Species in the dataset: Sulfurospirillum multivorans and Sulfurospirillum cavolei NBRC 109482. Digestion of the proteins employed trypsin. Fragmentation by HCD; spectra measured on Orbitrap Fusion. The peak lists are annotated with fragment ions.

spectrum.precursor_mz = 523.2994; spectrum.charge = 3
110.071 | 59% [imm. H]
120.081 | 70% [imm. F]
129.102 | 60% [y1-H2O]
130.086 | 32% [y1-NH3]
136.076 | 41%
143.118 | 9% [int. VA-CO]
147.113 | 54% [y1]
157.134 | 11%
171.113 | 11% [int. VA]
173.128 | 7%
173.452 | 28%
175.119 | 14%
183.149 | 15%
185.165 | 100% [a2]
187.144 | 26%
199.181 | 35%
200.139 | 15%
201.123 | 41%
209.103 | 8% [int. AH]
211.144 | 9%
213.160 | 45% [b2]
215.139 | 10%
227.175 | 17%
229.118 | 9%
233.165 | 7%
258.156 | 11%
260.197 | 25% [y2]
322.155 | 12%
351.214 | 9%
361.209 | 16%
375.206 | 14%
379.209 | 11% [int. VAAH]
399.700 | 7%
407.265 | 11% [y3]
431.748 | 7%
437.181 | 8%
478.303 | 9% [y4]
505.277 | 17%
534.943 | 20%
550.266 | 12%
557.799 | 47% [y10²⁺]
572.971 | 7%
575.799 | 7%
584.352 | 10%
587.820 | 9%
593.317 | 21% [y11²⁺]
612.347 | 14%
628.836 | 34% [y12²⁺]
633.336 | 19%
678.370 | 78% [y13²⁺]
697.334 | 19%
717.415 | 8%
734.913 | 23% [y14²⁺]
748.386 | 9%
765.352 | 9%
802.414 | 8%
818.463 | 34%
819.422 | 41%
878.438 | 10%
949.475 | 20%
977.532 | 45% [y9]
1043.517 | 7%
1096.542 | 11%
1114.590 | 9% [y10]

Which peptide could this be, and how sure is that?
VLVAAHGEEALAFLK
Confidence in the match: 0.99

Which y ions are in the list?
y1, y2, y3, y4, y9, y10, y11, y12, y13 and y14.

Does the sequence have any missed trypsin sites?
None.